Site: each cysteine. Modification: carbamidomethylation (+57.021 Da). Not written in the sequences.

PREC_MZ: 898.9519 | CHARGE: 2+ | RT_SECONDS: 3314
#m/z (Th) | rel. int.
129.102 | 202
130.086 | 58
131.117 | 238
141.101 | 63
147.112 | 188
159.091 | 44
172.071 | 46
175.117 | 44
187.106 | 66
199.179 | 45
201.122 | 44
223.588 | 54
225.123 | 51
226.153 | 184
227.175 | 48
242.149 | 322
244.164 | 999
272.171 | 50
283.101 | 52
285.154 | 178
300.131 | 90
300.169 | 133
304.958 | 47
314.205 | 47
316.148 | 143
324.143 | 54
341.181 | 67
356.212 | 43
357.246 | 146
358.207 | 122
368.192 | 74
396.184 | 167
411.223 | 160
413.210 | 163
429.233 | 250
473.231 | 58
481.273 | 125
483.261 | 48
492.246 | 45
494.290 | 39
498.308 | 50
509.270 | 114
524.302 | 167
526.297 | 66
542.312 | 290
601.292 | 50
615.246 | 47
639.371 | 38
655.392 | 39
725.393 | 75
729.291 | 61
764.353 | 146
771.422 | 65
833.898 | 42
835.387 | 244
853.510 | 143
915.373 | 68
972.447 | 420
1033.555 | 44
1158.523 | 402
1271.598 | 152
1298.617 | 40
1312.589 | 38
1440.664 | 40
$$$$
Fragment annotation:
y1: 147.112
y2: 244.164
y3: 358.207
y4: 473.231
y5: 601.292
y6: 764.353
y7: 835.387
y8: 972.447
y9: 1158.523
y10: 1271.598
b2: 242.149
b4: 413.210
b5: 526.297
b6: 639.371
b9: 1033.555
y1-H2O: 129.102
y1-NH3: 130.086
y2-H2O: 226.153
y3-NH3: 341.181
y14-NH3^2: 833.898
b2-NH3: 225.123
b4-NH3: 396.184
b5-NH3: 509.270
int(GN): 172.071
int(LL-CO): 199.179
int(LL): 227.175
int(GNL): 285.154
int(QGN): 300.131
int(LW): 300.169
int(WH): 324.143
immonium W: 159.091
Candidate peptides:
#1 IQGNLLWHAYQDNPK (firm)
Mods: none; Monoisotopic mass: 1795.9006 Da; Precursor error: -6.3 ppm; Intensity explained: 63%; Cleavages seen: 12 of 14; Observed mass: 1795.889 Da

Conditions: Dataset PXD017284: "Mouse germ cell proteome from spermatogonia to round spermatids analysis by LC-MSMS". Species of origin: Mus musculus. Conditions of this sample: material: male germ cells; fraction: fraction 4. Digestion protease: trypsin. Peptides were fragmented with HCD and the spectra were recorded on Q Exactive HF.